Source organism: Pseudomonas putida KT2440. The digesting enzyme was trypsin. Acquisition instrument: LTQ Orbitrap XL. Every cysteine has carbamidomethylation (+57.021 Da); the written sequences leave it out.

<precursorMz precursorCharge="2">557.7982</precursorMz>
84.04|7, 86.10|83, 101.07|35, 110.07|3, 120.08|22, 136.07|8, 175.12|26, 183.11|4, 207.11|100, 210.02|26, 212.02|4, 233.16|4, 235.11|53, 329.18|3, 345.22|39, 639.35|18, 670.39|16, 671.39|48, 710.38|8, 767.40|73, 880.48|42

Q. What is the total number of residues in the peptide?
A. The peptide has 10 residues.

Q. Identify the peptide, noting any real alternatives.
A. SFLGASTLYR (99%)

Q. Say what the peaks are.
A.
ion	m/z
L/I immonium	86.10
F immonium	120.08
Y immonium	136.07
y1	175.12
a2	207.11
b2	235.11
internal-LGAS	329.18
y5	639.35
y6	710.38
y7	767.40
y8	880.48

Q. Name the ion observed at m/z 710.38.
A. The peak at m/z 710.38 belongs to y6, i.e. the last 6 residues (ASTLYR), charge 1+.

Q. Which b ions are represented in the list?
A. b2.